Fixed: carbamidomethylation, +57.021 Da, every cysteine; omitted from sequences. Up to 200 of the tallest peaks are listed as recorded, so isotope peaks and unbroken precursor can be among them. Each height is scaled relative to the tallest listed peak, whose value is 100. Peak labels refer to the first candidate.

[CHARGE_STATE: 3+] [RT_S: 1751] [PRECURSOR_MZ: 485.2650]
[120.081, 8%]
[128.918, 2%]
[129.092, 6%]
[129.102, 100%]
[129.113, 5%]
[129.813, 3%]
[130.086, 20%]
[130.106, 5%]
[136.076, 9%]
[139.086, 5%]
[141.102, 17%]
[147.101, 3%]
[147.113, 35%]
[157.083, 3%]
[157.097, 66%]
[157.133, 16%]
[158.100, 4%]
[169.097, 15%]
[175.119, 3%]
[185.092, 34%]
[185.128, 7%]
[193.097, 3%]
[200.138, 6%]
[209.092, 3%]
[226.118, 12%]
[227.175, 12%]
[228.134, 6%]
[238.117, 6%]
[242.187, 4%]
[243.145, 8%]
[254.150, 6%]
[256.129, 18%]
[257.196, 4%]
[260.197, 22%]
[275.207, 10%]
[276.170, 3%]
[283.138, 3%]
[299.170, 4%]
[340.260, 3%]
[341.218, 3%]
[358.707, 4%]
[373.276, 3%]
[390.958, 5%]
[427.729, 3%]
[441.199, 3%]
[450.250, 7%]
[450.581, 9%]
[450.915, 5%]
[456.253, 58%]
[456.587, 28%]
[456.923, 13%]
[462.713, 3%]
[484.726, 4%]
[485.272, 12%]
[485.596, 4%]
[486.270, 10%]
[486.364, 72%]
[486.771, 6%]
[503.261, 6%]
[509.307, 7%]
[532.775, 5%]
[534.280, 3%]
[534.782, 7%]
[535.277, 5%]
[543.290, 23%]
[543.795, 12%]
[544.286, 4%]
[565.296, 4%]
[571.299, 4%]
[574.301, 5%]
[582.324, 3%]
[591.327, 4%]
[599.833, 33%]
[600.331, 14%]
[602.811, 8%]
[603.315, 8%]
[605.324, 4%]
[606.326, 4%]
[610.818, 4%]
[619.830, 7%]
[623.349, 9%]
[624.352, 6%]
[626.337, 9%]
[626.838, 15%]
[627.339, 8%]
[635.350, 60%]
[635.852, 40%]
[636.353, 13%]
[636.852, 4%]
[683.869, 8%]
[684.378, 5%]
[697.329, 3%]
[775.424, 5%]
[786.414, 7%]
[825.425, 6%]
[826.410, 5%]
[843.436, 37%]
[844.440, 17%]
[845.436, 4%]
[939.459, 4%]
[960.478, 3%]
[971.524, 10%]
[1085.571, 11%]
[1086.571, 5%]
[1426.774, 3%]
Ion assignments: 147.113 is y1 +K; 275.207 is y2 +K; 509.307 is y4 +SF; 623.349 is y5 +N; 786.414 is y6 +Y; 843.436 is y7 +G; 971.524 is y8 +K; 1085.571 is y9 +N; 543.290 is y9^2; 599.833 is y10^2 +L; 635.350 is y11^2 +A; 456.253 is y12^3 +P; 185.092 is b2 +SP; 256.129 is b3 +A; 129.102 is y1-18; 130.086 is y1-17; 257.196 is y2-18; 825.425 is y7-18; 826.410 is y7-17; 534.280 is y9-18^2; 534.782 is y9-17^2; 626.838 is y11-17^2; 238.117 is b3-18; 157.097 is a2; 228.134 is a3; 141.102 is int(PA-28); 157.133 is int(AL-28); 169.097 is int(PA); 185.128 is int(AL); 243.145 is int(NK); 276.170 is int(FK); 299.170 is int(ALN); 120.081 is imm. F; 136.076 is imm. Y; 158.100 is a2 13C; 456.587 is y12^3 13C; 456.923 is y12^3 13C2; 543.795 is y9^2 13C; 600.331 is y10^2 13C; 624.352 is y5 13C; 627.339 is y11-17^2 13C; 635.852 is y11^2 13C; 636.353 is y11^2 13C2; 636.852 is y11^2 13C3; 844.440 is y7 13C; 845.436 is y7 13C2; 1086.571 is y9 13C
Match: SPALNKGYNSFKK
Certainty: 99%
Modifications: none
Formula: C66H104N18O19
Calculated monoisotopic mass: 1452.7725 Da
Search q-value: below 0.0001
From protein: Small ribosomal subunit protein uS12 (rpsL, A0ABM5M3Y7)
Location: 21-33
Taxon: Bacillus atrophaeus
Neutral mass: 1452.773 Da
Stretches of unproven order: S10-F11

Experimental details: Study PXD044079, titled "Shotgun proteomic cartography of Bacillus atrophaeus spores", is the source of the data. The specimen is from Bacillus atrophaeus ATCC 9372. Experimental condition: strain: ATCC 9372; material: spores; extract: SDS-PAGE single band, trypsin digest. The enzyme used for digestion was trypsin. Source instrument: Q Exactive HF.